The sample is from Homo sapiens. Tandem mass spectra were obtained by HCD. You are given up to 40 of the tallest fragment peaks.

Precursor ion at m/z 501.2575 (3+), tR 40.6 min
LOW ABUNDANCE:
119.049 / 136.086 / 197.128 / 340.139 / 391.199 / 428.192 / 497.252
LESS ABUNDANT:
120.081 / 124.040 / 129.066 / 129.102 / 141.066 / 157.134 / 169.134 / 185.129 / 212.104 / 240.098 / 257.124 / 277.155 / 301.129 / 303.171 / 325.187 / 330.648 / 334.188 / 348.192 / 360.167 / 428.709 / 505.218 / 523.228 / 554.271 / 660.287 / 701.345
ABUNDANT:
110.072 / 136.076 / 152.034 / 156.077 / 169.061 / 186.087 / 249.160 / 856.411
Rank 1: GQALYLPVHYGFH
Chance of being right: 0.99
Close rivals: none
Calculated mass: 1500.7514 Da
Mass error: -0.5 ppm
Cleavages seen: 7 of 12
Protein match: HEPACAM family member 2 (HEPACAM2, A8MVW5)
Protein positions: 46-58
Precursor neutral mass: 1500.751 Da
Residues whose order the peaks leave open: G1-Q2, L4-L6, P7-V8, G11-F12
Peak assignments: 110.072 -> immonium H, 120.081 -> immonium F, 136.076 -> immonium Y, 156.077 -> y1, 157.134 -> int(AL-CO), 169.061 -> b2-NH3, 169.134 -> int(PV-CO), 185.129 -> int(AL), 186.087 -> b2, 197.128 -> int(PV), 240.098 -> b3-NH3, 249.160 -> int(LY-CO), 257.124 -> b3, 277.155 -> int(LY), 301.129 -> int(HY), 330.648 -> y5²⁺, 334.188 -> int(PVH), 348.192 -> int(ALY), 360.167 -> y3, 428.709 -> y7²⁺, 497.252 -> int(PVHY), 505.218 -> y4-H2O, 523.228 -> y4, 554.271 -> int(PVHYG), 660.287 -> y5, 701.345 -> int(PVHYGF), 856.411 -> y7